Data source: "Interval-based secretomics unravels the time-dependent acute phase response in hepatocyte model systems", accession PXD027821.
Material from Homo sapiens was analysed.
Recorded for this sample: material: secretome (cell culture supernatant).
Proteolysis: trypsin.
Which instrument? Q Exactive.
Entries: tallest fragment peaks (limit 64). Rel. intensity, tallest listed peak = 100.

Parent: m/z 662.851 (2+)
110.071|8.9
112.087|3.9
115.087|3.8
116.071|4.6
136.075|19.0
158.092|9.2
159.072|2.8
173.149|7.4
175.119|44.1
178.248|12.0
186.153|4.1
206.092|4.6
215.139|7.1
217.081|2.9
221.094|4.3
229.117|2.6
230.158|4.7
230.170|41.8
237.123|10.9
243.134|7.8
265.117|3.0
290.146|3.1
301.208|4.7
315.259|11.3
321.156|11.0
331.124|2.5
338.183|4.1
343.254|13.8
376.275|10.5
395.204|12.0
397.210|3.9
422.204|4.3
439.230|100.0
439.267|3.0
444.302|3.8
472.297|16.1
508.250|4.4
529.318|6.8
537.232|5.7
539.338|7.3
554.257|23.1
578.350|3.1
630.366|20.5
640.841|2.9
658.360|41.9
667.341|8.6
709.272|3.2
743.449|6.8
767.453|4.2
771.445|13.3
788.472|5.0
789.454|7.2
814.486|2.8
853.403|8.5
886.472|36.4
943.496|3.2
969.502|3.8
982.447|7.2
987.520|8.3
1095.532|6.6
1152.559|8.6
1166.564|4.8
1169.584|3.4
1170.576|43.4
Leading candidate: (+229.16)-AEVELESYR (65%) or (+229.16)-AEVELEYSR (5%) or another sequence or form (30%)
Two adjacent residues could be the other way round.
Neutral mass: 1323.687 Da
Peaks accounted for (best match): imm(R-NH3) at 112.087 | imm(Y) at 136.075 | y(1)-NH3 at 158.092 | y(1) at 175.119 | int EL-CO at 215.139 | int ES at 217.081 | int EV at 229.117 | whole tag at 230.170 | int EL at 243.134 | b(1) at 301.208 | y(2)-NH3 at 321.156 | y(2) at 338.183 | b(3) at 529.318 | y(4)-NH3 at 537.232 | y(4) at 554.257 | a(4) at 630.366 | b(4) at 658.360 | y(5) at 667.341 | a(5) at 743.449 | b(5) at 771.445 | b(7)-H2O at 969.502 | b(7) at 987.520